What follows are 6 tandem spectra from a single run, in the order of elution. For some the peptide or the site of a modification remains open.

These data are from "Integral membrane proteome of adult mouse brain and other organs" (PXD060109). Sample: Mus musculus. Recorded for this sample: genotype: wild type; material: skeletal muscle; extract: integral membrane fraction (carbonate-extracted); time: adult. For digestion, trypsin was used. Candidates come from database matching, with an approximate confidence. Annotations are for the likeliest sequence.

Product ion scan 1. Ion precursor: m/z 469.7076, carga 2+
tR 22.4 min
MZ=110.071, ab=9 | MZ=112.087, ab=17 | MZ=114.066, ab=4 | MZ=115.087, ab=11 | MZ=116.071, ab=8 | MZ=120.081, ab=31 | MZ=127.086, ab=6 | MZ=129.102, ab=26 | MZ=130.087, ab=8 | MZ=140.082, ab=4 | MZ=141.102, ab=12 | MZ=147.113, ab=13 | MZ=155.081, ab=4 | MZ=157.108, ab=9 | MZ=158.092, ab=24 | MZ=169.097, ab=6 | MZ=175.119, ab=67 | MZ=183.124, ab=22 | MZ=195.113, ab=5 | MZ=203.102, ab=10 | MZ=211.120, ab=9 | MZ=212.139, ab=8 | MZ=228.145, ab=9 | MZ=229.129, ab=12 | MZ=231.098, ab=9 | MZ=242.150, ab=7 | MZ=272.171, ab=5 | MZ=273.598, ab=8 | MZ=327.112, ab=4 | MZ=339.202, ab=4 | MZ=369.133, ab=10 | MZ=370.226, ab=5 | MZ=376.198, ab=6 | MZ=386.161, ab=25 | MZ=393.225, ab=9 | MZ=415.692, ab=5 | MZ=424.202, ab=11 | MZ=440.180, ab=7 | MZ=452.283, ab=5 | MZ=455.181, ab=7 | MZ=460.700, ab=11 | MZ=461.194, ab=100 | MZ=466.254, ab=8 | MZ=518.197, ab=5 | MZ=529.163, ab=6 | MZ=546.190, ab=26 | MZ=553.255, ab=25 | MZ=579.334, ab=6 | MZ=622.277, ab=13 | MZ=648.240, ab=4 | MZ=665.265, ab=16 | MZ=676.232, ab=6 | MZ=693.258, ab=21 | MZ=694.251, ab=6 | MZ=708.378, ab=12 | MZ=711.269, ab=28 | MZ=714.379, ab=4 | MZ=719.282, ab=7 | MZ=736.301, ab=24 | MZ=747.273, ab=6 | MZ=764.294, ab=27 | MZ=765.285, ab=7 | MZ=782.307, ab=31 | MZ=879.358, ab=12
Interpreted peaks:
175.119: y1 +R
711.269: y6
782.307: y7 +A
228.145: b2 +RA
693.258: b6
764.294: b7 +A
157.108: y1-H2O
158.092: y1-NH3
229.129: y2-NH3
694.251: y6-NH3
765.285: y7-NH3
211.120: b2-NH3
676.232: b6-NH3
747.273: b7-NH3
665.265: a6
736.301: a7
460.700: prec-H2O++
461.194: prec-NH3++
112.087: R-NH3 immonium
Match: RANC[+47.9847]EAAR (confidence 0.85)
Formula: C33H59N15O15S | Precursor error: -3.1 ppm | Explained intensity: 49% | Backbone bonds with an ion: 4 of 7

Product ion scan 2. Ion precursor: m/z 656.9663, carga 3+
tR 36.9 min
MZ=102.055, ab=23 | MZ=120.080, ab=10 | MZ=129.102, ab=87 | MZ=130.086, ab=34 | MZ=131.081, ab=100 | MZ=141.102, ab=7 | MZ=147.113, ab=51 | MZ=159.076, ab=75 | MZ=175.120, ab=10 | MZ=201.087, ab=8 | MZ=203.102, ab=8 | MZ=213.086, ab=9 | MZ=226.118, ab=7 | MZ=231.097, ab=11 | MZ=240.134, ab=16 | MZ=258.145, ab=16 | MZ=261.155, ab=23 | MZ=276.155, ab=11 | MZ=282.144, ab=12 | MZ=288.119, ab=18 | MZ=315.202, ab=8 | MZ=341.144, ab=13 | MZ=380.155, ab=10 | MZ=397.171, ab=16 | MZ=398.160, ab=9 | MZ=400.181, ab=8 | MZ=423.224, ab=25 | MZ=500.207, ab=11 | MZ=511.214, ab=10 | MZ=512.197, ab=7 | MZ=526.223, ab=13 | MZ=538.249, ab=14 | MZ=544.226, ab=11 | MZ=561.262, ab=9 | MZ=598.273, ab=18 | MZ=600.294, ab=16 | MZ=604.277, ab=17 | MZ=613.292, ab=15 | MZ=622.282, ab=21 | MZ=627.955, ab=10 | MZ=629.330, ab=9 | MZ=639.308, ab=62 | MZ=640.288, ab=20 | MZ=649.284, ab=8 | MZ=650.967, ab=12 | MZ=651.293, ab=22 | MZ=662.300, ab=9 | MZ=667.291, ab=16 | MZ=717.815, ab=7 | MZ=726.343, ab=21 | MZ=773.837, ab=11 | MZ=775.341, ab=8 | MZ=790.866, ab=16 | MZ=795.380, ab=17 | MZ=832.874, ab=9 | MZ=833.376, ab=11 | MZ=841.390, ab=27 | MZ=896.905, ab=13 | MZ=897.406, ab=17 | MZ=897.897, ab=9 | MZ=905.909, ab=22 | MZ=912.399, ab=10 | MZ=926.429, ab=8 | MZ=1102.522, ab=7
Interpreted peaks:
175.120: y1 +R
662.300: y11++
726.343: y12++ +K
790.866: y13++ +E
841.390: y14++ +T
561.262: y14+++
905.909: y15++ +E
604.277: y15+++
627.955: y16+++ +A
159.076: b2 +SA
288.119: b3 +E
775.341: b7
897.897: b16++
832.874: y14-NH3++
896.905: y15-H2O++
897.406: y15-NH3++
500.207: b5-H2O
667.291: b12-NH3++
131.081: a2
650.967: prec-H2O+++
651.293: prec-NH3+++
102.055: E immonium
120.080: F immonium
833.376: y14-NH3++ M+1
Match: SAETEKEMANMKE[-18.0106]EFGR (confidence 0.15) / SAETEKEMANMKEE[-18.0106]FGR (confidence 0.15)
The doubt is over which residue is modified.

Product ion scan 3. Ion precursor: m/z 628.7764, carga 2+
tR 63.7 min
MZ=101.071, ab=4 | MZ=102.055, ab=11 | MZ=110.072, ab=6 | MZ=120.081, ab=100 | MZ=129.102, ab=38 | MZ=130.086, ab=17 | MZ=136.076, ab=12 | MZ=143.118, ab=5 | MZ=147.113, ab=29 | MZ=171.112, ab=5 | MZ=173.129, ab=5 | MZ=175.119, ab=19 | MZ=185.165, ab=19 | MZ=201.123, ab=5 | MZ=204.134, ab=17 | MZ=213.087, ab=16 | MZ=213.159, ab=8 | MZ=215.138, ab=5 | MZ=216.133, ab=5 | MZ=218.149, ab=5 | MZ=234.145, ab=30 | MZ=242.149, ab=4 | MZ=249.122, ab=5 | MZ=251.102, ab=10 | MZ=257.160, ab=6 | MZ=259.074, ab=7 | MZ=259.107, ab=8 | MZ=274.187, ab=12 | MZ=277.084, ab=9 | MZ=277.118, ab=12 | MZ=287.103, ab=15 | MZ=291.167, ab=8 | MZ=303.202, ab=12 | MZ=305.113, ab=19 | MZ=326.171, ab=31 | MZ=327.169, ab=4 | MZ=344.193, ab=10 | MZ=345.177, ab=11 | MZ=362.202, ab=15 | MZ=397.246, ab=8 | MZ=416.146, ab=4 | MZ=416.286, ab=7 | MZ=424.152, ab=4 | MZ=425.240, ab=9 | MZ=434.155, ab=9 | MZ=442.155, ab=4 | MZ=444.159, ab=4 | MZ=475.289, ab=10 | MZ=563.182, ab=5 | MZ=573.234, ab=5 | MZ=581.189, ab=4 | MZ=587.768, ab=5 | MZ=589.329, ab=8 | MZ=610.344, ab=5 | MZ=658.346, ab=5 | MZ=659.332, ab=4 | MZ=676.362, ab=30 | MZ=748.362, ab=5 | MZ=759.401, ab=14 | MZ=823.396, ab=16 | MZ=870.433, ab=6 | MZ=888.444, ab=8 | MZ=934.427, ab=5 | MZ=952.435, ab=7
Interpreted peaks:
147.113: y1 +K
234.145: y2 +S
362.202: y3 +Q
475.289: y4 +L
589.329: y5 +N
676.362: y6 +S
823.396: y7 +M[+15.9949]
952.435: y8 +E
305.113: b2 +[+27.9949]-EF
434.155: b3 +E
581.189: b4 +M[+15.9949]
129.102: y1-H2O
130.086: y1-NH3
216.133: y2-H2O
344.193: y3-H2O
345.177: y3-NH3
658.346: y6-H2O
659.332: y6-NH3
759.401: y7-CH4SO
888.444: y8-CH4SO
934.427: y8-H2O
287.103: b2-H2O
416.146: b3-H2O
563.182: b4-H2O
277.118: a2
242.149: internal LQ
259.074: internal EM[+15.9949]-H2O
277.084: internal EM[+15.9949]
424.152: internal FEM[+15.9949]
101.071: Q immonium
102.055: E immonium
120.081: F immonium
Match: [+27.9949]-EFEM[+15.9949]SNLQSK (confidence 0.75)

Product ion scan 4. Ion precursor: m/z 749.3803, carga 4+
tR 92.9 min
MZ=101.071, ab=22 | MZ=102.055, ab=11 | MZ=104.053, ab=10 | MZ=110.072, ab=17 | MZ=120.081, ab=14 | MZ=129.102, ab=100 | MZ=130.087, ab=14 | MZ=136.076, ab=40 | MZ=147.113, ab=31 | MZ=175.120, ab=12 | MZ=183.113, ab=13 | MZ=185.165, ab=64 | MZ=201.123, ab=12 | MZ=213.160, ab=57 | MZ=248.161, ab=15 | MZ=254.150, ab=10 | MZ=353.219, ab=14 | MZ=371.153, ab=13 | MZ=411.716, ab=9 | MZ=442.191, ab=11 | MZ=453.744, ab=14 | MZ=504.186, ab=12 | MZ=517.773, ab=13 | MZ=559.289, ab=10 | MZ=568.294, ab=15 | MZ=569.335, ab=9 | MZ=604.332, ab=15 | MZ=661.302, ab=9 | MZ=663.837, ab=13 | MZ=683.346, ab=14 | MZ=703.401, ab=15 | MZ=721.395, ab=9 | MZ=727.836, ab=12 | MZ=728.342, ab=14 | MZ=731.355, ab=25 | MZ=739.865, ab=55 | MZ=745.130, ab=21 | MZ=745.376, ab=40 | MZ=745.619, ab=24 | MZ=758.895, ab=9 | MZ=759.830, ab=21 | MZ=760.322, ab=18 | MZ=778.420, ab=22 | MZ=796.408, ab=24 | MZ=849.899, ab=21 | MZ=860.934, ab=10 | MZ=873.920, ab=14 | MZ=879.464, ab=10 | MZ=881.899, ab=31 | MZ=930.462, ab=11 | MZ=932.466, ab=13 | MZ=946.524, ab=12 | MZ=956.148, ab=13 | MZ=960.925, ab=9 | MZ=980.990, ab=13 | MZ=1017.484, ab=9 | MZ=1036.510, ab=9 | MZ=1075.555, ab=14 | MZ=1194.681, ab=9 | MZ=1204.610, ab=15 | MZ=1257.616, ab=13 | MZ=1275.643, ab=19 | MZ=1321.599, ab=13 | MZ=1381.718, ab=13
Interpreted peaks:
147.113: y1 +K
248.161: y2 +T
604.332: y5 +NT[+27.9949]L
703.401: y6 +V
946.524: y8 +DK
1075.555: y9 +E
1204.610: y10 +E
1275.643: y11 +A
758.895: y13++ +LQ
873.920: y15++ +DD
930.462: y16++ +L
980.990: y17++ +T
932.466: y24+++
956.148: y25+++ +A
778.420: b7
453.744: b8++ +Q
517.773: b9++ +Q
568.294: b10++ +T
739.865: b13++ +LDD
796.408: b14++ +L
129.102: y1-H2O
130.087: y1-NH3
1257.616: y11-H2O
1036.510: y18-NH3++
183.113: b2-NH3
559.289: b10-H2O++
731.355: b13-NH3++
745.130: prec-NH3++++
101.071: Q immonium
102.055: E immonium
110.072: H immonium
745.376: prec-NH3++++ M+1
Match: KALQEAHQQTLDDLQAEEDKVNT[+27.9949]LTK (confidence 0.80)

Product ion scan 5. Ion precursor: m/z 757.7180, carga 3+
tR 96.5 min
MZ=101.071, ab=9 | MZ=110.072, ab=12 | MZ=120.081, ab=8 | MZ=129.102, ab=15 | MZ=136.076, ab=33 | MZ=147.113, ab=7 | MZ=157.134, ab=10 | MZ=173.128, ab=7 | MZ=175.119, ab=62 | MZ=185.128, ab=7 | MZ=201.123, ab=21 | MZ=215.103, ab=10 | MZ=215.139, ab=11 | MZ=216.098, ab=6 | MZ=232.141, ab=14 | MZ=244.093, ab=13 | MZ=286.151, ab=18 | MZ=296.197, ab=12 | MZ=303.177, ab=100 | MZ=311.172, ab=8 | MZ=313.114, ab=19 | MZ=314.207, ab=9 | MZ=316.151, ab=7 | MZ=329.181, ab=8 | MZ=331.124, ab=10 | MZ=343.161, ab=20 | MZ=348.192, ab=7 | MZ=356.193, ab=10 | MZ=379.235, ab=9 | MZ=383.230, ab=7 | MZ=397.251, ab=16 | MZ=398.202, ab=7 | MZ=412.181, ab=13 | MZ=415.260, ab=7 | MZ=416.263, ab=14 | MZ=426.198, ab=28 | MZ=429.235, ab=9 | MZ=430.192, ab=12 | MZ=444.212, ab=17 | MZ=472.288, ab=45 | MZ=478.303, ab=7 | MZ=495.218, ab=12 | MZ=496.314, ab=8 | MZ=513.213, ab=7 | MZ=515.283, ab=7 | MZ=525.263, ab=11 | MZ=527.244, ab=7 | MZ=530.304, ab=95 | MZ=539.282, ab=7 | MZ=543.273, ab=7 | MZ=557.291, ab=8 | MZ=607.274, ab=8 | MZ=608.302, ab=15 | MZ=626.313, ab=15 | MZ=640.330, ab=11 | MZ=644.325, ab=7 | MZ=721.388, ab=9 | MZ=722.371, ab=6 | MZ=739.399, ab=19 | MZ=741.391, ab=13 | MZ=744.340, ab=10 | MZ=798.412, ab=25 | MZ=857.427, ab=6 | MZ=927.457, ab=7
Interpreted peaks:
175.119: y1 +R
232.141: y2 +G
744.340: y6
857.427: y7 +L
798.412: y14++
185.128: b2 +AL
348.192: b3 +Y
157.134: a2
398.202: internal PGDK
626.313: internal PGDKN[+0.9840]L
110.072: H immonium
136.076: Y immonium
Match: ALYADAAPGDKN[+0.9840]LLLHYPDGR (confidence 0.90)
Formula: C102H155N27O32 | Precursor error: -0.4 ppm | Explained intensity: 21% | Backbone bonds with an ion: 7 of 20

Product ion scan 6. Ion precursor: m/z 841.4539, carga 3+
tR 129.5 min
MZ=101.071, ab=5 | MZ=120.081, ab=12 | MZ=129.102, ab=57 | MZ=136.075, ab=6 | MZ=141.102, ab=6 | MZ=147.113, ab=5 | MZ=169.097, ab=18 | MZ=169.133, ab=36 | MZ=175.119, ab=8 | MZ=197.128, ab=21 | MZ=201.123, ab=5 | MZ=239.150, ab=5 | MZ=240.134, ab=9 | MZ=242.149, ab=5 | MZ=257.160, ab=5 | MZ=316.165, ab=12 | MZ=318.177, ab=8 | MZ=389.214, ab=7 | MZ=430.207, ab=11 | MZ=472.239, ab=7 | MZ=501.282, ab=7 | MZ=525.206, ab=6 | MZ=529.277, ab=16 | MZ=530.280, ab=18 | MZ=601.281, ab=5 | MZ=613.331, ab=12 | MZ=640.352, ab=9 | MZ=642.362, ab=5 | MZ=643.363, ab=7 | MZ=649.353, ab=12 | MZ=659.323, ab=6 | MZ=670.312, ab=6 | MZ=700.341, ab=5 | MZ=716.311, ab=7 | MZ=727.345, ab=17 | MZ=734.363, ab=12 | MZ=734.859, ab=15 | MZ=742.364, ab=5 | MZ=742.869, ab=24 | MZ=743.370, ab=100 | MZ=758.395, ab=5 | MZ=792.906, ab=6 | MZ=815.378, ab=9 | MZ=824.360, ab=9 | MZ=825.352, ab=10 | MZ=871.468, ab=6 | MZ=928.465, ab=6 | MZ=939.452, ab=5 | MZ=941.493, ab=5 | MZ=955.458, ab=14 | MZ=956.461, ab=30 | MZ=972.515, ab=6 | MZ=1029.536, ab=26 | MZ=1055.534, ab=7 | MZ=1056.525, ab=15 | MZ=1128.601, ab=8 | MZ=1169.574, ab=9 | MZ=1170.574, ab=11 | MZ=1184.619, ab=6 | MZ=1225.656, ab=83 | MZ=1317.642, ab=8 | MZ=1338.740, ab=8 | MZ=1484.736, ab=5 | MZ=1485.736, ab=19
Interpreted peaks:
175.119: y1 +R
871.468: y7
972.515: y8 +T
1029.536: y9 +G
1128.601: y10 +V
1225.656: y11 +P
613.331: y11++
1338.740: y12 +L
472.239: b4
601.281: b5 +E
716.311: b6 +D
815.378: b7 +V
928.465: b8 +L
1056.525: b9 +Q
1184.619: b10 +K
649.353: b11++ +L
640.352: b11-H2O++
201.123: a2
101.071: Q immonium
120.081: F immonium
136.075: Y immonium
Match: [+27.9949]-SLKDEDVLQKLPVGTTATLYFR (confidence 0.45) / S[+27.9949]LKDEDVLQKLPVGTTATLYFR (confidence 0.20)
The doubt is over which residue is modified.